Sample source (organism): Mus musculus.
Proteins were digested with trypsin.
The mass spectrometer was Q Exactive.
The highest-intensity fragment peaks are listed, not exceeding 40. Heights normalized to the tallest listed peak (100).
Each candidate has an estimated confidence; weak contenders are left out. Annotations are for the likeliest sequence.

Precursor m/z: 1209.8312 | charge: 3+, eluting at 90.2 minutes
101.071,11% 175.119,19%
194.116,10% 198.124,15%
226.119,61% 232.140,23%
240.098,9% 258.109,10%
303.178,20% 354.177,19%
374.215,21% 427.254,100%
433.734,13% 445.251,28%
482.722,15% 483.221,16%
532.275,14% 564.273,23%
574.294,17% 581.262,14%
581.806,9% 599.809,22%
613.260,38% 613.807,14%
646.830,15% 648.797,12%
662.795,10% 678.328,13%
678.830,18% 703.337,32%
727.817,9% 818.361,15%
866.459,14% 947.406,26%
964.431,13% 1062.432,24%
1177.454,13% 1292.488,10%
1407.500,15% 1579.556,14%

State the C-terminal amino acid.
The residue is arginine (R).

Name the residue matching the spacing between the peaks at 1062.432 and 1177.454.
The residue mass of aspartate (D) is 115.027, which matches the gap of 115.022.

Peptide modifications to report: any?
Yes, this peptide carries an iTRAQ 4-plex tag on the N-terminus, phosphorylation on S3 and oxidation on M9.

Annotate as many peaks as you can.
b3-H3PO4+ 427.254; int. PQ 226.119; b10++ 613.260; y7+ 703.337; y5+ 445.251; y9+ 947.406; y10+ 1062.432; y2+ 232.140; b10-H3PO4++ 564.273; y4+ 374.215; y3+ 303.178; y1+ 175.119; int. PQQ 354.177; b12-H3PO4++ 13C 678.830; y6+ 574.294; int. PQQE 483.221; b8++ 482.722; y13+ 1407.500; y8+ 818.361; int. PQ-CO 198.124; b8-H3PO4+ 866.459; b11-H3PO4++ 613.807; y15+ 1579.556; y11+ 1177.454; b8-H3PO4++ 433.734; b12-H3PO4++ 678.328; b8+ 964.431; imm. Q 101.071; y12+ 1292.488; b11++ 662.795; int. QE 258.109; int. QE-H2O 240.098

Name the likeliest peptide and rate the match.
* (itraq4)-RGS(ph)PGGVEM(ox)NVELPQQEGDDDDDEDEEAAAGR [very strong, 99%]

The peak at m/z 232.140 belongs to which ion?
m/z 232.140, ion y2+, the last 2 residues (GR), charge 1+.

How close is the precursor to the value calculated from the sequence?
The m/z calculates to 1209.8309, so the error is +0.2 ppm.

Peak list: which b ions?
b8, b10 and b11.